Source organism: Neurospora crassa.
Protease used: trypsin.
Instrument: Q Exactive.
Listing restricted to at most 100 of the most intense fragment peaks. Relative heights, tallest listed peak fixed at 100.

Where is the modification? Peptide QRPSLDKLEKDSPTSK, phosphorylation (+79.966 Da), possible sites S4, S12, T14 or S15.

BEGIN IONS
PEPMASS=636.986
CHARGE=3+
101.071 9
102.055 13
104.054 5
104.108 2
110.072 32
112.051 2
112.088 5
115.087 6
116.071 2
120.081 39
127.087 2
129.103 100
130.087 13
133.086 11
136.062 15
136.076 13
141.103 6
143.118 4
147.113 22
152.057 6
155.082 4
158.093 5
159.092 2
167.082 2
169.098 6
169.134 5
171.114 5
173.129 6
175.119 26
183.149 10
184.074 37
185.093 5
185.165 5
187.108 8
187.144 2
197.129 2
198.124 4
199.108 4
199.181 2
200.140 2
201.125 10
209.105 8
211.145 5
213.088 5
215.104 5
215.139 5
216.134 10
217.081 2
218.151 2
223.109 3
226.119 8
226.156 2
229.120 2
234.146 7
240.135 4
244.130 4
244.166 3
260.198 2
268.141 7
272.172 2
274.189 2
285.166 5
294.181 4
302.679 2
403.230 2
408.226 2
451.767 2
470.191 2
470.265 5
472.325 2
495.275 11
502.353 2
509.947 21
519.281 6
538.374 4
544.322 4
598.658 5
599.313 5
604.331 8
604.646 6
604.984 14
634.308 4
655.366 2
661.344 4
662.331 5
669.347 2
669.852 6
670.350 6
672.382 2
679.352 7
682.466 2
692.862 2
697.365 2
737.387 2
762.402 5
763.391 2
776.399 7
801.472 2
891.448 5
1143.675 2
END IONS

The modification is placed on S4, which gives QRPS(ph)LDKLEKDSPTSK. ion(s): y5 at 519.281, y7 at 762.402 and y8 at 891.448 | fits: S4 | does not fit: S12. y5 at 519.281, y7 at 762.402 and y8 at 891.448 will fit S4 but will not fit T14. The observation of y2 at 234.146, y5 at 519.281 and y8 at 891.448 is consistent with S4 and inconsistent with S15.

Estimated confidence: almost certain, 99%
What each peak is:
  147.11 y1 +K
  234.15 y2 +S
  519.28 y5 +SPT
  634.31 y6 +D
  762.40 y7 +K
  891.45 y8 +E
  285.17 b2 +QR
  129.10 y1-H2O
  130.09 y1-NH3
  216.13 y2-H2O
  268.14 b2-NH3
  679.35 b6-H3PO4
  101.07 a1
  604.33 prec-H3PO4+++
  102.06 E immonium
  112.09 R-NH3 immonium